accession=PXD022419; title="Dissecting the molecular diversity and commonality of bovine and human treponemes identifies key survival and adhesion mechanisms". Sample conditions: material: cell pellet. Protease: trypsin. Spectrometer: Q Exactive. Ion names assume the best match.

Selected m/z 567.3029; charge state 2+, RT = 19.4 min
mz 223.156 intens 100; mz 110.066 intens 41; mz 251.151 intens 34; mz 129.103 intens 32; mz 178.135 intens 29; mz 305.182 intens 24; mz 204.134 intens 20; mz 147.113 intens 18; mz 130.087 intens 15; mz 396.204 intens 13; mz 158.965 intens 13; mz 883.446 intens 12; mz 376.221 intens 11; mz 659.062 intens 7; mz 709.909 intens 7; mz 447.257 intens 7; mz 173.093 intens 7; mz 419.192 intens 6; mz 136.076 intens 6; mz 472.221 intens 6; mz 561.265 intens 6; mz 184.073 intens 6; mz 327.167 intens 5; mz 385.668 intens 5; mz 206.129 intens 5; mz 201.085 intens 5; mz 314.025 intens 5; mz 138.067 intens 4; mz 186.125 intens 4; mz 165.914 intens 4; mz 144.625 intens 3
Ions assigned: 147.113 -> y1 +K, 204.134 -> y2 +G, 305.182 -> y3 +T, 376.221 -> y4 +A, 447.257 -> y5 +A, 883.446 -> y9, 251.151 -> b2 +HI, 129.103 -> y1-H2O, 130.087 -> y1-NH3, 186.125 -> y2-H2O, 396.204 -> b3-H2O, 223.156 -> a2, 173.093 -> internal-TA, 136.076 -> imm Y
Best match: HIYTTAAATGK (secure)
Mods: none; Molecular formula: C50H80N14O16; Monoisotopic mass: 1132.5877 Da; Precursor error: +3.2 ppm; Matched intensity: 66%; Bonds covered: 6 of 10; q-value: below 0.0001; Protein: CoA-acylating methylmalonate-semialdehyde dehydrogenase (iolA, A0A0B7GY41); Residues: 236-246; Measured neutral mass: 1132.591 Da; Residues whose order the peaks leave open: H1-I2, Y3-A6